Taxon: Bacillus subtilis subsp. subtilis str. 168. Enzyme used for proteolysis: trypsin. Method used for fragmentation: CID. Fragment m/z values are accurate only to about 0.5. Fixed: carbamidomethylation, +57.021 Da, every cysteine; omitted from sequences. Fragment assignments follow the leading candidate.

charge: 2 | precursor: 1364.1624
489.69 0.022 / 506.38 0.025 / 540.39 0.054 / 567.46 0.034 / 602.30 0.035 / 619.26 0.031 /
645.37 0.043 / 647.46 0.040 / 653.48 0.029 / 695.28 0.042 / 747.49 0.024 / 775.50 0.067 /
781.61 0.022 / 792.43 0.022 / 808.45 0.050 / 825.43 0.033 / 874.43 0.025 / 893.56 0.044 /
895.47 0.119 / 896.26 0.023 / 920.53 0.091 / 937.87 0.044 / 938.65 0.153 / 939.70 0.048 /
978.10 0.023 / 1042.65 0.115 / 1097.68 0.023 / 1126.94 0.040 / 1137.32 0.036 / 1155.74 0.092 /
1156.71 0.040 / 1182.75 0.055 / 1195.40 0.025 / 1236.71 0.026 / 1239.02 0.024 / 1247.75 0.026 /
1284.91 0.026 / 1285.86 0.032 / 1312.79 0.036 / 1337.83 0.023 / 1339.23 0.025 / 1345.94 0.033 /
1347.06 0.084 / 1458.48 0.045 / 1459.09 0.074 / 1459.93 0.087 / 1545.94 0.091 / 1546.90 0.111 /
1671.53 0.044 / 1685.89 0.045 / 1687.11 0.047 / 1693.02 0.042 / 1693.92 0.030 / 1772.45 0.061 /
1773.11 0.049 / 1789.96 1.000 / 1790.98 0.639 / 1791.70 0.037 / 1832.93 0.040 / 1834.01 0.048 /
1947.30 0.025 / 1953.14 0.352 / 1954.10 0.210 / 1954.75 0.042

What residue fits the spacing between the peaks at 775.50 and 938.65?
Here the gap is 163.15, a match for tyrosine (Y) with its residue mass of 163.06.

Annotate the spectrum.
1789.96 (y15), 1790.98 (y15 isotope), 1953.14 (y16), 1954.10 (y16 isotope), 938.65 (b8), 895.47 (y7 or y15^2), 1042.65 (y8), 1155.74 (y9), 1545.94 (y13), 920.53 (b8-H2O), 775.50 (b7), 1182.75 (b10), 540.39 (y4), 1834.01 (b16 isotope), 939.70 (b8 isotope), 1685.89 (b15), 1693.02 (y14), 1832.93 (b16), 647.46 (b6), 1156.71 (y9 isotope), 1693.92 (y14 isotope), 653.48 (y5), 1284.91 (y10), 506.38 (a5), 747.49 (a7), 1097.68 (y18^2), 781.61 (y6)

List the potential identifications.
YAGELIQYPFSSSELFNQLYETK (confidence 0.99)